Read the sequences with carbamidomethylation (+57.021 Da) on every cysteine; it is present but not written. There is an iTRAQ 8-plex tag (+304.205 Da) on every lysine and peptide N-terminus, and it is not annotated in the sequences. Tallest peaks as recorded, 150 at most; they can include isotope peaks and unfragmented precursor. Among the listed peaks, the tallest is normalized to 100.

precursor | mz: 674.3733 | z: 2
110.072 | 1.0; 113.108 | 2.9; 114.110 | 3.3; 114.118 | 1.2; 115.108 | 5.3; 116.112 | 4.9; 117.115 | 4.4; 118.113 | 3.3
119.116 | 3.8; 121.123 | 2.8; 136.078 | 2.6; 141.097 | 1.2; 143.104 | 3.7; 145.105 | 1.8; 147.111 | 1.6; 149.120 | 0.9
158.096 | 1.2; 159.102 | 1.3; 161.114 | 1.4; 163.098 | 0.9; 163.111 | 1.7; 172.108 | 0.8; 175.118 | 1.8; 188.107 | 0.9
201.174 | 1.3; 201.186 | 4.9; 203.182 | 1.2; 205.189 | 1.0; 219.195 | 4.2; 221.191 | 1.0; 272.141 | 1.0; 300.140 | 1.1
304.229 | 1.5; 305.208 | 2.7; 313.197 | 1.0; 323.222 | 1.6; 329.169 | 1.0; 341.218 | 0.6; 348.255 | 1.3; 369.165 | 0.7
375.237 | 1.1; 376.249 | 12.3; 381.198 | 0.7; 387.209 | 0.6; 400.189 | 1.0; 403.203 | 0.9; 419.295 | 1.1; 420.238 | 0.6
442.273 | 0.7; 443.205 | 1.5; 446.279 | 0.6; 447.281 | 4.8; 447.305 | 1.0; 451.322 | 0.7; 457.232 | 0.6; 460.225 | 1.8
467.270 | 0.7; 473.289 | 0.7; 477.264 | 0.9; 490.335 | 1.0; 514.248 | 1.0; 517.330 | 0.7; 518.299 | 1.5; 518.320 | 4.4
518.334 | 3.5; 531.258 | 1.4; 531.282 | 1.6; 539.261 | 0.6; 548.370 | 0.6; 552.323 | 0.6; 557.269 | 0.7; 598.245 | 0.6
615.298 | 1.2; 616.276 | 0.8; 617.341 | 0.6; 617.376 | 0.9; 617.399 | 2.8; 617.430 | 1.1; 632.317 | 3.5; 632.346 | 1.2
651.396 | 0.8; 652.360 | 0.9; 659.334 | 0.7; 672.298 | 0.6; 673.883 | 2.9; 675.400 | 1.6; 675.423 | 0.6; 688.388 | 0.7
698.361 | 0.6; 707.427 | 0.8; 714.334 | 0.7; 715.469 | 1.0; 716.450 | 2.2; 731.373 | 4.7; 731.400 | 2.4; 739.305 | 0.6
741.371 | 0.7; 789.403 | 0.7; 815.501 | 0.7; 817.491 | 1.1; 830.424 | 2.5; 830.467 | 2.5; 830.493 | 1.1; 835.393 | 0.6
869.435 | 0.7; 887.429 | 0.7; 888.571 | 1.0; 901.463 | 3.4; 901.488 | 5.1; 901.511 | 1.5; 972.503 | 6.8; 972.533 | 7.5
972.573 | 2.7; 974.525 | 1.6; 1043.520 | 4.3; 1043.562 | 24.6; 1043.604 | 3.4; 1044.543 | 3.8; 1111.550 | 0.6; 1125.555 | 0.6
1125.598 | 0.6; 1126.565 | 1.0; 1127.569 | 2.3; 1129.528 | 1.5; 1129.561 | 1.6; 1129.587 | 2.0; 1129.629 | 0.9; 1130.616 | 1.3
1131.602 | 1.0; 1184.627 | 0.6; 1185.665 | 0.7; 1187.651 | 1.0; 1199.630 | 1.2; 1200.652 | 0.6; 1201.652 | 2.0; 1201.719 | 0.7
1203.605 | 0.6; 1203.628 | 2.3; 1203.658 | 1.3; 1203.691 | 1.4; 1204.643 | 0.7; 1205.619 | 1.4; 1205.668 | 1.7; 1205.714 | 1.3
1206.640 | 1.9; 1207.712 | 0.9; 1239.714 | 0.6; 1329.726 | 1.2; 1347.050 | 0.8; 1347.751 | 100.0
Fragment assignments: reporter ion 113.11, reporter ion 114.11, reporter ion 114.12, reporter ion 115.11, reporter ion 116.11, reporter ion 117.12, reporter ion 118.11, reporter ion 119.12, reporter ion 121.12, y1 175.12, a1 348.26, b1 376.25, y5 403.20, a2 419.30, y6-NH3 443.21, b2 447.28, y6 460.23, a3 490.34, b3 518.32, y7 531.26, b4 617.40, y8 632.32, b5 716.45, y9 731.37, b6 817.49, y11 901.49, y12 972.53, p 1347.75
Best match: AAAVVTAGGGGGR
Confidence: very high
PTMs: only the fixed ones | Share of listed intensity explained: 50% | Precursor neutral mass: 1346.732 Da

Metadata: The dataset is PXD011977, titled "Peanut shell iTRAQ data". The sample was taken from Arachis hypogaea. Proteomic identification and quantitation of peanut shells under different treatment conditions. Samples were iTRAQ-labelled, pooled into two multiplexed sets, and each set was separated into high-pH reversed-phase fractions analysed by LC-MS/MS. Sample details: run type: fraction series; material: shell; extract: high-pH reversed-phase peptide fraction; itraq channels: mixed treatment conditions. The proteins were cleaved with trypsin. Instrument = TripleTOF 5600.